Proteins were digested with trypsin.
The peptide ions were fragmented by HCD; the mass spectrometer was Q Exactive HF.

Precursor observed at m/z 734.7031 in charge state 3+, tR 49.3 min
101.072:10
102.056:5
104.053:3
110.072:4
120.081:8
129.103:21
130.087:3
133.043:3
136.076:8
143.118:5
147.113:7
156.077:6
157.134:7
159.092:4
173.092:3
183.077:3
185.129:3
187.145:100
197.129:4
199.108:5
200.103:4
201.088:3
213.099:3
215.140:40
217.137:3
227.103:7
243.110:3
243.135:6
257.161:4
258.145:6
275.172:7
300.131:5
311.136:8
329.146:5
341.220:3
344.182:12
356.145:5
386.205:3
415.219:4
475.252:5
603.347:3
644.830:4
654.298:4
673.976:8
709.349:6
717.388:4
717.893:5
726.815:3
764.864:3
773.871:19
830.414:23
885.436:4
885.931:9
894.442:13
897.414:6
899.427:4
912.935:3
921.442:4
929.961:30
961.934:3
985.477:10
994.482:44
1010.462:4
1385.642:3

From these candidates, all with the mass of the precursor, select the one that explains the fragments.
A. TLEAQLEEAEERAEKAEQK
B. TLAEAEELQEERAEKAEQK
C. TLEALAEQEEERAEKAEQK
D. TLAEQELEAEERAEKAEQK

Choose A, TLEAQLEEAEERAEKAEQK.

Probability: 0.99
Peak identities: 147.113 y1, 275.172 y2, 475.252 y4, 603.347 y5, 644.830 y11++, 709.349 y12++, 773.871 y13++, 830.414 y14++, 894.442 y15++, 929.961 y16++, 994.482 y17++, 215.140 b2, 344.182 b3, 415.219 b4, 985.477 b9, 129.103 y1-H2O, 130.087 y1-NH3, 257.161 y2-H2O, 258.145 y2-NH3, 386.205 y3-H2O, 764.864 y13-H2O++, 885.436 y15-H2O++, 885.931 y15-NH3++, 921.442 y16-NH3++, 197.129 b2-H2O, 897.414 b8-NH3, 187.145 a2, 173.092 int EA-CO, 183.077 int EA-H2O, 200.103 int AQ, 201.088 int EA, 243.135 int LE, 311.136 int EAQ-H2O, 329.146 int EAQ, 101.072 imm(Q), 102.056 imm(E)